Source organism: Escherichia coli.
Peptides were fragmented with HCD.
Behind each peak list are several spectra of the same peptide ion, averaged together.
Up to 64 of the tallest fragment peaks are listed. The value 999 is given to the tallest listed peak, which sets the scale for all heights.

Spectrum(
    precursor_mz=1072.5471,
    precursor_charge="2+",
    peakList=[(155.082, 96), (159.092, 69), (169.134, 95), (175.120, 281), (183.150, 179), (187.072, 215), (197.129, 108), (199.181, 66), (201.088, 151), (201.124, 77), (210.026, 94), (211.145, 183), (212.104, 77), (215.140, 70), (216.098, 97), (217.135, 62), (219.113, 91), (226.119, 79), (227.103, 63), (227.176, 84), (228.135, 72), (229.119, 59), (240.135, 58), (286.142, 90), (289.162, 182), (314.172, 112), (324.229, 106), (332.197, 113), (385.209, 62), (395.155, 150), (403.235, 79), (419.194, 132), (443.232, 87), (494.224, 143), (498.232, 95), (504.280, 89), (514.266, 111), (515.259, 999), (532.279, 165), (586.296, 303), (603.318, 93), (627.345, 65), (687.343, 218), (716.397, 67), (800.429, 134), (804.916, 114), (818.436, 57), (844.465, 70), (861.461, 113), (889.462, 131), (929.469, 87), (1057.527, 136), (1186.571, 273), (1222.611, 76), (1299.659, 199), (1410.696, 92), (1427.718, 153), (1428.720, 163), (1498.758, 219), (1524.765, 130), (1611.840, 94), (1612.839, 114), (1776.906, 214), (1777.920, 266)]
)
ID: EAIF(+0.98)ALAQIEQELTAPENR - high, 99%
Mods: deamidation on F4
Calculated mass: 2143.0797 Da
Matched intensity: 49%
Backbone bonds with an ion: 15 of 18
Marked peaks:
* 515.259 = y4
* 586.296 = y5
* 175.120 = y1
* 1186.571 = y10
* 1498.758 = y13
* 687.343 = y6
* 1299.659 = y11
* 289.162 = y2
* 1428.720 = y12+i
* 1427.718 = y12
* 201.088 = b2
* 1057.527 = y9
* 800.429 = y7
* 1612.839 = y14+i
* 314.172 = b3
* 197.129 = internal LT-H2O
* 498.232 = y4-NH3
* 1611.840 = y14
* 1410.696 = y12-NH3
* 929.469 = y8
* 215.140 = internal LT
* 227.103 = internal PE